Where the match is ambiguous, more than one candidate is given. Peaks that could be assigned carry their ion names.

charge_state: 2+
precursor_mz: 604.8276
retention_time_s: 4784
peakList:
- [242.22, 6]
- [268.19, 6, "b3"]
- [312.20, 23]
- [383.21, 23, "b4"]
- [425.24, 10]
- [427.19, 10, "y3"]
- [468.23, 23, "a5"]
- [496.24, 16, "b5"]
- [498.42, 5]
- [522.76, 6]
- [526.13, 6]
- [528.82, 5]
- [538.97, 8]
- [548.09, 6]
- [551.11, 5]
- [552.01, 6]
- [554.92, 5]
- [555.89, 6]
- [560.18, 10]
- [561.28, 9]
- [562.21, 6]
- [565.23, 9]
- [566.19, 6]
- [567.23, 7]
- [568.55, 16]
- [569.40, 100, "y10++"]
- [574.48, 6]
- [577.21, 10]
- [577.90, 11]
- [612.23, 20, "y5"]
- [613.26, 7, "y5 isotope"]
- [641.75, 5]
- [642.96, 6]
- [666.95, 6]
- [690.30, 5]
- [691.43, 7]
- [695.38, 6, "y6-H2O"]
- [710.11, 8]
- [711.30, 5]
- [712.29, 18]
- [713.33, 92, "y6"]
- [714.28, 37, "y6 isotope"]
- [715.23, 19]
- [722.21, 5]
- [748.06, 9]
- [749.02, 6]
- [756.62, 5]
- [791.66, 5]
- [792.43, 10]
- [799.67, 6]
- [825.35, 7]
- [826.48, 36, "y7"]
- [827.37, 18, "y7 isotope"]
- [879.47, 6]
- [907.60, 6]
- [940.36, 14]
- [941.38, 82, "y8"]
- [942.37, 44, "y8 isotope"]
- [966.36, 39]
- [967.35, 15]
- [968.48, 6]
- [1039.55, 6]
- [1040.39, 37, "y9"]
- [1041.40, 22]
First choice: APVDITGQFEK[Label:2H(4)] [near certain]
PTMs: a SILAC label on K11
Formula: C54H81[2H]4N13O18
Precursor error: +1.6 ppm
Matched intensity: 56%
Backbone bonds with an ion: 7 of 10
Protein: Cysteine--tRNA ligase, cytoplasmic (CARS1, P49589)
Protein positions: 472-482
Organism: Homo sapiens
Precursor neutral mass: 1207.641 Da

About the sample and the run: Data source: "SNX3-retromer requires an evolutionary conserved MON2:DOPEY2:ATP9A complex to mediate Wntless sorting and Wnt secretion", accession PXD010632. Organism(s): Homo sapiens. Sample conditions: strain: RPE-1; material: cell lysate; extract: GFP nanotrap immunoprecipitation; silac channels: GFP (light), GFP-SNX3 (medium), GFP-SNX12 (heavy). Peptides were produced with trypsin as the protease. Precursors were fragmented using CID; instrument: LTQ Orbitrap Velos. Fragments were measured at unit resolution, so match them within 0.5 m/z.